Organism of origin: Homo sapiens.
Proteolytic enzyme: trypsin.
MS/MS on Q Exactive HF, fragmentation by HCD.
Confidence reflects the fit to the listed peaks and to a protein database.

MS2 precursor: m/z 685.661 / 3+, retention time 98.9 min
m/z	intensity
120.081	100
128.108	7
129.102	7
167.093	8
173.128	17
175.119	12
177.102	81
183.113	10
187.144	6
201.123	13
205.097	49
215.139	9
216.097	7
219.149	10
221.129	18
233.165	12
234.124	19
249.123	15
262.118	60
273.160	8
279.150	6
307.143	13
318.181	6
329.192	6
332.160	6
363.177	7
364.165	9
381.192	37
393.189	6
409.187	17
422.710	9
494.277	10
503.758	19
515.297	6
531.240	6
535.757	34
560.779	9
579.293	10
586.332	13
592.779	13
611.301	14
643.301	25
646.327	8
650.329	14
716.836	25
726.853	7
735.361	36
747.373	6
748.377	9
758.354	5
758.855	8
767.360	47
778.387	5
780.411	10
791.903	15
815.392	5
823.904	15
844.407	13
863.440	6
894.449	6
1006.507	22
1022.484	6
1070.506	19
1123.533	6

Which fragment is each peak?
y1 +R: 175.119
y3 +AM(ox): 393.189
y5 +SV: 579.293
y6 +A: 650.329
y7 +H(cam): 844.407
y7 2+: 422.710
y9 +PE: 1070.506
y9 2+: 535.757
y10 2+ +N: 592.779
y11 2+ +T: 643.301
y12 2+ +F: 716.836
y13 2+ +T: 767.360
y14 2+ +I: 823.904
b2 +GF: 205.097
b3 +G: 262.118
b4 +F: 409.187
y3-CH4SO: 329.192
y5-CH4SO: 515.297
y6-CH4SO: 586.332
y7-CH4SO: 780.411
y9-CH4SO: 1006.507
y9-CH4SO 2+: 503.758
y10-CH4SO 2+: 560.779
y11-CH4SO 2+: 611.301
y13-CH4SO 2+: 735.361
y13-H2O 2+: 758.354
y14-CH4SO 2+: 791.903
y14-NH3 2+: 815.392
a2: 177.102
a3: 234.124
a4: 381.192
internal IT-CO: 187.144
internal IT: 215.139
internal TN: 216.097
internal TF-CO: 221.129
internal TF: 249.123
internal GFI: 318.181
imm(F): 120.081
y13-H2O 2+ 13C: 758.855

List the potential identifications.
GFGFITFTNPEH(cam)ASVAM(ox)R
Certainty: 0.90